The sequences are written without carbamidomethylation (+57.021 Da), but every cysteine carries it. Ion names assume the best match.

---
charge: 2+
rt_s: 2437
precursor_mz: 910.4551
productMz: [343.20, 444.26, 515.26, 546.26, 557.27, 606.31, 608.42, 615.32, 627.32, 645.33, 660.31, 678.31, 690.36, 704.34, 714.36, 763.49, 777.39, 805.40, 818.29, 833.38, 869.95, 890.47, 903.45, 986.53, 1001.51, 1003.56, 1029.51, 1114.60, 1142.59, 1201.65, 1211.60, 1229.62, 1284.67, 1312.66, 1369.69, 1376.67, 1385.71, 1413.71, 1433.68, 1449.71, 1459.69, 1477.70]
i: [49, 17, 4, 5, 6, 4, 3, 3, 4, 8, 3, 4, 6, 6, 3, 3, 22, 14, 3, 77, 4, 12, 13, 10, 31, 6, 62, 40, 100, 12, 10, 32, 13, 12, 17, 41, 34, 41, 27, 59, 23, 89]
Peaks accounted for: {"y3+": 343.20, "y4+": 444.26, "y6+": 678.31, "y8+": 890.47, "b5+": 557.27, "b6+": 704.34, "b7+": 833.38, "b9+": 1029.51, "b9++": 515.26, "b10+": 1142.59, "b11+": 1229.62, "b11++": 615.32, "b12+": 1376.67, "b13+": 1477.70, "y6-H2O+": 660.31, "b11-H2O+": 1211.60, "b11-H2O++": 606.31, "b12-CH4SO+": 1312.66, "b13-CH4SO+": 1413.71, "b13-H2O+": 1459.69, "a9+": 1001.51, "a10+": 1114.60, "a13+": 1449.71, "int PVLSM(+15.99)T": 645.33}
Proposed peptide: GIDRDFEPVLSM(+15.99)TPLN (almost certain, 99%)
Mods: oxidation on M12 | Share of listed intensity explained: 79% | Backbone bonds with an ion: 9 of 15 | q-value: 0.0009 | Protein: Photosystem II CP43 reaction center protein (psbC, P56778) | Species: Arabidopsis thaliana

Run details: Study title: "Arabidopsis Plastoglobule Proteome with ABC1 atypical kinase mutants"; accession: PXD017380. The sample under study is from Arabidopsis thaliana. Sample details: strain: Col-0; time: 2.5 weeks growth; medium: soil, 16 hour photoperiod. Digestion was done with trypsin. Spectra from Q Exactive.